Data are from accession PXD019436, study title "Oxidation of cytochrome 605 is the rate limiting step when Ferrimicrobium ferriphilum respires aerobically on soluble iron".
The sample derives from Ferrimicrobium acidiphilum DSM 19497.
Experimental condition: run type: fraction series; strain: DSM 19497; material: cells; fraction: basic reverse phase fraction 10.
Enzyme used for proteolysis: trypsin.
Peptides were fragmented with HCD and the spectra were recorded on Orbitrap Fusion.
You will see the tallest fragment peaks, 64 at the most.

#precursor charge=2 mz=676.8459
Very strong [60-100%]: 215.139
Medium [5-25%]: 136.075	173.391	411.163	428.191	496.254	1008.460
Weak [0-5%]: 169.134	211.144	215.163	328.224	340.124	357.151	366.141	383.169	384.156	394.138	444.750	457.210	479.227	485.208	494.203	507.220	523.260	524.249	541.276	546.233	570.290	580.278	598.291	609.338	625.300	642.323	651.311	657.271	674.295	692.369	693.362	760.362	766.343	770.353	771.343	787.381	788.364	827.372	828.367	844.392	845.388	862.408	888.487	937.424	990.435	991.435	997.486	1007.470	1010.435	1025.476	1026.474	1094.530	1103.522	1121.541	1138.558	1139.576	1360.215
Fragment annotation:
ion	m/z
y_2 +PV	215.139
y_3 +L	328.224
b_4	357.151
b_5 +A	428.191
b_6 +I	541.276
b_7 +T	642.323
b_9 +YG	862.408
b_10 +Y	1025.476
b_11 +L	1138.558
b_4-NH3	340.124
b_5-NH3	411.163
b_6-H2O	523.260
b_6-NH3	524.249
b_7-NH3	625.300
b_8-H2O	787.381
b_8-NH3	788.364
b_9-H2O	844.392
b_9-NH3	845.388
b_10-H2O	1007.470
b_11-NH3	1121.541
internal LP	211.144
internal YGY	384.156
internal TYGY	485.208
imm. Y	136.075
b_10 isotope	1026.474
Call: AGNNAITYGYLPV
Match confidence: 99%
Also possible: nothing close
Mods: none; Calculated monoisotopic mass: 1351.6772 Da; Precursor mass error: +0.0 ppm; Matched intensity: 65%; Backbone bonds with an ion: 7 of 12; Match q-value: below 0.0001; Stretches of unproven order: A1-N4, Y8-G9, P12-V13